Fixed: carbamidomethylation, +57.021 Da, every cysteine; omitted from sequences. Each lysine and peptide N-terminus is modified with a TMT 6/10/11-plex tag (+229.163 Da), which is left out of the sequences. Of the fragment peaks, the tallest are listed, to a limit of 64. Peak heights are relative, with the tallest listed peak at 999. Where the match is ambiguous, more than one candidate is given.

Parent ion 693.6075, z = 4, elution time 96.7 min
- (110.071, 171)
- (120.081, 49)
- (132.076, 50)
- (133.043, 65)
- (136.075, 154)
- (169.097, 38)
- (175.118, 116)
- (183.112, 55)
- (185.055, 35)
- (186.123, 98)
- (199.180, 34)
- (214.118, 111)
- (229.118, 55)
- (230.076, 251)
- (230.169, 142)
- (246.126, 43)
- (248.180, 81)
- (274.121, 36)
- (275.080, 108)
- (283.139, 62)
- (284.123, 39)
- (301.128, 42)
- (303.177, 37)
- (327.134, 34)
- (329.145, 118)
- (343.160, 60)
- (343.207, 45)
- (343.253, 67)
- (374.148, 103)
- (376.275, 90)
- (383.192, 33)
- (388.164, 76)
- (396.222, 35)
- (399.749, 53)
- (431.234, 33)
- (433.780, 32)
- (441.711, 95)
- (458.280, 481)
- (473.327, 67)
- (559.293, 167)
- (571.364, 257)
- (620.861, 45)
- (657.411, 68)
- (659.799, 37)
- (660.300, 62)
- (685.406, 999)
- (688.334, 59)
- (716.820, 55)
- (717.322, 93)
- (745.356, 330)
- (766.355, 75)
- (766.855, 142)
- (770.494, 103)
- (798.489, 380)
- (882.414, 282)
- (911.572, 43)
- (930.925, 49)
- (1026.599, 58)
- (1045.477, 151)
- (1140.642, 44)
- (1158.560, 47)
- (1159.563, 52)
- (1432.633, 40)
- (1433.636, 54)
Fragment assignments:
| m/z | ion |
|---|---|
| 175.118 | y1 |
| 303.177 | y2 |
| 431.234 | y3 |
| 559.293 | y5 |
| 688.334 | y6 |
| 745.356 | y7 |
| 882.414 | y8 |
| 441.711 | y8++ |
| 1045.477 | y9 |
| 1158.560 | y10 |
| 659.799 | y11++ |
| 1432.633 | y12 |
| 716.820 | y12++ |
| 766.355 | y13++ |
| 343.253 | b1 |
| 458.280 | b2 |
| 571.364 | b3 |
| 685.406 | b4 |
| 798.489 | b5 |
| 911.572 | b6 |
| 1026.599 | b7 |
| 1140.642 | b8 |
| 657.411 | a4 |
| 770.494 | a5 |
| 186.123 | int(NV-CO) |
| 214.118 | int(NV) |
| 229.118 | int(DI) |
| 230.076 | int(DN) |
| 246.126 | int(CL-CO) |
| 274.121 | int(CL) |
| 275.080 | int(NC) |
| 301.128 | int(YH) |
| 329.145 | int(DNV) |
| 343.160 | int(DIN) |
| 374.148 | int(VNC) |
| 388.164 | int(NCL) |
| 110.071 | imm H |
| 133.043 | imm C(cam) |
| 136.075 | imm Y |
| 230.169 | intact tag |
| 660.300 | y11++ isotope |
| 717.322 | y12++ isotope |
| 766.855 | y13++ isotope |
| 1159.563 | y10 isotope |
| 1433.636 | y12 isotope |
ID: LDINLLDNVVNCLYHGEGAQQR at M+1 [90%]
Formula: C116[13C]4H193N34[15N]O38S | Neutral mass: 2770.401 Da (M+1 peak) | Order not fixed by the main ion series: G18-A19

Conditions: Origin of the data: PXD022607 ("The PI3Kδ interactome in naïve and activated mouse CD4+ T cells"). The origin of the sample is Mus musculus. Sample conditions: material: CD4+ T cell blasts; extract: streptavidin affinity purification; mixed: p110δ-AviTag vs control pull-down, unstimulated vs TCR-stimulated. The peptides result from digestion with trypsin. How were the spectra acquired? On Q Exactive Plus, using HCD.